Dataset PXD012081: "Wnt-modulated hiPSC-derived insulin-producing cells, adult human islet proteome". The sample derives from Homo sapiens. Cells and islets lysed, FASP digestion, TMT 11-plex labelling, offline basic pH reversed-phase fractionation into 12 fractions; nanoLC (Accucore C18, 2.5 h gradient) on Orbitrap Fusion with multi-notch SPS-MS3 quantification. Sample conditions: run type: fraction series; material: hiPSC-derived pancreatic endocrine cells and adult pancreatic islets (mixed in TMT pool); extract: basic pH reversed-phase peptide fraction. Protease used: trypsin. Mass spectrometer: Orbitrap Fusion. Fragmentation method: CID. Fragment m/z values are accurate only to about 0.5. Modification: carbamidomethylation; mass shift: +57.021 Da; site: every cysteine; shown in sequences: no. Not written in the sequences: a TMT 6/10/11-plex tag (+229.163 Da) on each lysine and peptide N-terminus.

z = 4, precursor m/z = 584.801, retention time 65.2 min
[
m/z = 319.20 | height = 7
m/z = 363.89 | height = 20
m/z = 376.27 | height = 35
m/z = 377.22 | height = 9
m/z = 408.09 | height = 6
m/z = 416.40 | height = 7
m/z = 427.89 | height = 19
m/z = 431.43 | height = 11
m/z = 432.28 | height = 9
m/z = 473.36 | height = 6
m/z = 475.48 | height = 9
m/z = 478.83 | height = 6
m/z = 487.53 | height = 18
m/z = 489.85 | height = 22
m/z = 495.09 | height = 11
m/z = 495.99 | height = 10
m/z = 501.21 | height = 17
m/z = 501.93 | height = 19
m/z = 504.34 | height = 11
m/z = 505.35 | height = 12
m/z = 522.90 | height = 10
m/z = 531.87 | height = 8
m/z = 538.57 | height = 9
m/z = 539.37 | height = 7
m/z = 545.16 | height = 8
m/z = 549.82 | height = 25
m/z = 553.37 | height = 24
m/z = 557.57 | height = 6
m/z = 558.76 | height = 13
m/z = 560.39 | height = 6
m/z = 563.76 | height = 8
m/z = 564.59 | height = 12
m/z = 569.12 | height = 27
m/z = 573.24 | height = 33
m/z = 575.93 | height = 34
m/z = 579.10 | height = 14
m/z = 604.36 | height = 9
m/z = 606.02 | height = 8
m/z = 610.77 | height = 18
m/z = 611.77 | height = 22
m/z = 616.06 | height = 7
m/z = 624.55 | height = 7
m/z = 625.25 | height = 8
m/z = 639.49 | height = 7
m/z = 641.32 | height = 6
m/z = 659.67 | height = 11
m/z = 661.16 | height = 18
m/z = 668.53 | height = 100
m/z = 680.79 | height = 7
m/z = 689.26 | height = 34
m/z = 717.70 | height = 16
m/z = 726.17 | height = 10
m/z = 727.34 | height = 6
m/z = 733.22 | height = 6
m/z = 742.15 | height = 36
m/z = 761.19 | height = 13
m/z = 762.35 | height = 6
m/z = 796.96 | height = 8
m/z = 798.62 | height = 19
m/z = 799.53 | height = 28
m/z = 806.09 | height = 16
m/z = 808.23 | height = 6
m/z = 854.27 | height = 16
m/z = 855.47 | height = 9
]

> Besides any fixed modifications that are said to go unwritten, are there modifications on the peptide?
Yes, report oxidation on M3.

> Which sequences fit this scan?
WYM(ox)QFDDDEKQK, probability 99%

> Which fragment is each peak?
376.27 -> y1, 377.22 -> y1 isotope, 431.43 -> y3++, 504.34 -> y2, 553.37 -> y5++, 558.76 -> b6++, 579.10 -> b2, 610.77 -> y6++, 668.53 -> y7++, 726.17 -> b3, 727.34 -> b3 isotope, 742.15 -> y8++, 806.09 -> y9++, 854.27 -> b4

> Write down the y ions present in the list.
y1, y2, y3, y5, y6, y7, y8 and y9.

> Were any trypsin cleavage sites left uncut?
n = 1; after K10.